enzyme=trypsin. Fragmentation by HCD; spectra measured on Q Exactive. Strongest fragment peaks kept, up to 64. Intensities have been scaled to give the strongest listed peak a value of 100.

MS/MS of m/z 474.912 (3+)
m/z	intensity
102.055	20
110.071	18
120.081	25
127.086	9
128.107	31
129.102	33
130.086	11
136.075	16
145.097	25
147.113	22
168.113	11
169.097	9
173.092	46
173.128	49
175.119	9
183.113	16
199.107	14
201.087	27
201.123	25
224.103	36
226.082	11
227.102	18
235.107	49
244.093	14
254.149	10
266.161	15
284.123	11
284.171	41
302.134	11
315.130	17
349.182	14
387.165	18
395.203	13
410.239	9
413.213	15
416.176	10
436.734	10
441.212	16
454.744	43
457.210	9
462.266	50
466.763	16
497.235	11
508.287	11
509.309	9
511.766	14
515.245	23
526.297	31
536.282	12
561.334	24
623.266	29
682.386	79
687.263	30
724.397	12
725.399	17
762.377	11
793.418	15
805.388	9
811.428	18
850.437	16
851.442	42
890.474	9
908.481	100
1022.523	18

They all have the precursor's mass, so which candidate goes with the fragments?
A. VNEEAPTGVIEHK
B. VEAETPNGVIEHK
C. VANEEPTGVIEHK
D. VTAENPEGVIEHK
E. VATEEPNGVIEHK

(D)

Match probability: 99%
Peaks accounted for: 102.06 imm(E), 110.07 imm(H), 129.10 y1-18, 130.09 y1-17, 145.10 int TA-28, 147.11 y1, 173.09 int TA, 173.13 a2, 183.11 b2-18, 199.11 int PE-28, 201.09 int AE, 201.12 b2, 226.08 int EN-18, 227.10 int PE, 244.09 int EN, 254.15 b3-18, 266.16 y2-18, 284.12 int PEG, 284.17 y2, 302.13 int TAE, 315.13 int AEN, 395.20 y3-18, 413.21 y3, 416.18 int TAEN, 454.74 y8^2, 497.24 b5-18, 508.29 y4-18, 511.77 y9^2, 515.25 b5, 526.30 y4, 682.39 y6, 793.42 y7-18, 811.43 y7, 890.47 y8-18, 908.48 y8, 1022.52 y9